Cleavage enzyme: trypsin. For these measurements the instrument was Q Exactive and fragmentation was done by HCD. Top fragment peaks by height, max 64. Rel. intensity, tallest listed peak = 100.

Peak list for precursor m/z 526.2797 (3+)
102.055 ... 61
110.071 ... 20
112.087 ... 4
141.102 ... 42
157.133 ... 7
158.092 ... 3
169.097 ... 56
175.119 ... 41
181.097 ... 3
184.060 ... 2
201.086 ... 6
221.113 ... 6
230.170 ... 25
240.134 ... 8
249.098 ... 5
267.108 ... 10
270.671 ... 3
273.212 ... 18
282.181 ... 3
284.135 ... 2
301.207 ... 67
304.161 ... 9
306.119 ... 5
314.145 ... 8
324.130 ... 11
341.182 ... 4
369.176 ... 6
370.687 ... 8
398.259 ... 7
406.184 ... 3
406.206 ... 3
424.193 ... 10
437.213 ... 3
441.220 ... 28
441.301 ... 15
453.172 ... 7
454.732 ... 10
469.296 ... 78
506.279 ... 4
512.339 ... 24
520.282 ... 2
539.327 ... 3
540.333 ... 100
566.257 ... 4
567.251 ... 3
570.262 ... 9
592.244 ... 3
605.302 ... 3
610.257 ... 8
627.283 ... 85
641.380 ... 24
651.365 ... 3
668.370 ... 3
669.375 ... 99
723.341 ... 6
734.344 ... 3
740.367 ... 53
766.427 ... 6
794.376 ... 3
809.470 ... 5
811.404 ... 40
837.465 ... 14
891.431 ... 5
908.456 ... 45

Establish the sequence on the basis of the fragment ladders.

A neutral mass of 1575.817 Da follows from the precursor at m/z 526.2797 with charge 3+.

y series, reading in from the C-terminus, initial value water plus a proton (19.018):
y1 175.119: +156.101 = R
y2 304.161: +129.042 = E
y3 441.220: +137.059 = H
y4 570.262: +129.042 = E
y5 627.283: +57.021 = G
y6 740.367: +113.084 = L/I
y7 811.404: +71.037 = A
y8 908.456: +97.052 = P
Last y ion to MH+: 668.37 = a gap, left open

The b ions, taken from the N-terminus, build up from a proton (1.007):
b1 301.207: +300.200 = A with the terminal +229.16
b2 398.259: +97.052 = P
b3 469.296: +71.037 = A
b4 540.333: +71.037 = A
b5 669.375: +129.042 = E
b6 766.427: +97.052 = P
b7 837.465: +71.038 = A

This spectrum was matched to (tmt)-APAAEPAIGEHER, which has a computed mass of 1575.821 Da. The ladders do not distinguish L from I.

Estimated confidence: 99%
Fragment annotation: 175.119 y1, 304.161 y2, 441.220 y3, 221.113 y3 2+, 570.262 y4, 627.283 y5, 314.145 y5 2+, 740.367 y6, 370.687 y6 2+, 811.404 y7, 406.206 y7 2+, 908.456 y8, 454.732 y8 2+, 301.207 b1, 398.259 b2, 469.296 b3, 540.333 b4, 669.375 b5, 766.427 b6, 837.465 b7, 158.092 y1-NH3, 424.193 y3-NH3, 610.257 y5-NH3, 723.341 y6-NH3, 794.376 y7-NH3, 891.431 y8-NH3, 651.365 b5-H2O, 273.212 a1, 441.301 a3, 512.339 a4, 641.380 a5, 809.470 a7, 141.102 int. PA-CO, 169.097 int. PA, 201.086 int. AE, 240.134 int. PAA, 249.098 int. EH-H2O, 267.108 int. EH, 282.181 int. PAI, 306.119 int. GEH-H2O, 324.130 int. GEH, 369.176 int. PAAE, 437.213 int. IGEH, 453.172 int. GEHE, 605.302 int. PAIGEH, 102.055 Imm-E, 110.071 Imm-H, 112.087 Imm-R-NH3, 230.170 whole tag